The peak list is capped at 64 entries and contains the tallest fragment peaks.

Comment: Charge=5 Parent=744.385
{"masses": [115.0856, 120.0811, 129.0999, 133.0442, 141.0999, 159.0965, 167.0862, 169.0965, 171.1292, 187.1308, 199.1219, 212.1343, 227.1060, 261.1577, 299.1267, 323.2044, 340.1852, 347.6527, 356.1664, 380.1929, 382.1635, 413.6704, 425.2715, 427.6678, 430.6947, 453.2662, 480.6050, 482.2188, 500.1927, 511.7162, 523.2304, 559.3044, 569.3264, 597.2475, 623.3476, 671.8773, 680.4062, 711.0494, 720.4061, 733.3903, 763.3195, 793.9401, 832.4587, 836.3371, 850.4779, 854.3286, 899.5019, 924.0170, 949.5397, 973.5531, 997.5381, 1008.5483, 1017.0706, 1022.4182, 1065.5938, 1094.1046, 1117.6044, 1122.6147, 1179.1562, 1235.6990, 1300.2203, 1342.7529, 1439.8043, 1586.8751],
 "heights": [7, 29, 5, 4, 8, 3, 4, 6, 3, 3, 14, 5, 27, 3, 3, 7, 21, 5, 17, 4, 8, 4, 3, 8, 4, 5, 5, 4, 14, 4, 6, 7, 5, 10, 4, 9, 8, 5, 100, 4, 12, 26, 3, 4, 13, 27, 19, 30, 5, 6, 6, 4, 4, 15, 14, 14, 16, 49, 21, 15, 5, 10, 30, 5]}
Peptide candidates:
1. THTC(cam)PPC(cam)PAPELLGGPSVFLFPPKPKDTLM(cam)ISR [tentative]
2. THTC(cam)PPC(cam)PAPELLGGPSVFLFPPKPK(cam)DTLMISR [speculative]
Localization is not certain.
Peak annotations (first sequence): immonium F = 120.08 | immonium C(cam) = 133.04 | PA internal = 169.10 | FL internal = 261.16 | b5++ = 299.13 | PEL internal = 340.19 | b6++ = 347.65 | b7++ = 427.67 | y12+++ = 480.61 | b4+ = 500.19 | b9++ = 511.72 | PPC(cam)PA internal = 523.23 | y9++ = 559.30 | b5+ = 597.25 | y10++ = 623.35 | y11++ = 671.88 | y12++ = 720.41 | y13++ = 793.94 | y14++ = 850.48 | b7+ = 854.33 | y24+++ = 899.50 | y15++ = 924.02 | y16++ = 973.55 | y17-NH3++ = 1008.55 | y17++ = 1017.07 | b9+ = 1022.42 | y18++ = 1065.59 | y19++ = 1094.10 | y9+ = 1117.60 | y20++ = 1122.61 | y21++ = 1179.16 | y22++ = 1235.70 | y23++ = 1300.22 | y11+ = 1342.75 | y12+ = 1439.80 | y13+ = 1586.88

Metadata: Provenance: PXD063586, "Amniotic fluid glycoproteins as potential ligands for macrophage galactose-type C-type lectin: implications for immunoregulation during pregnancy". This one is from Homo sapiens. Sample conditions: material: amniotic fluid. The digesting enzyme was trypsin. Analysis was carried out on Orbitrap Exploris 480.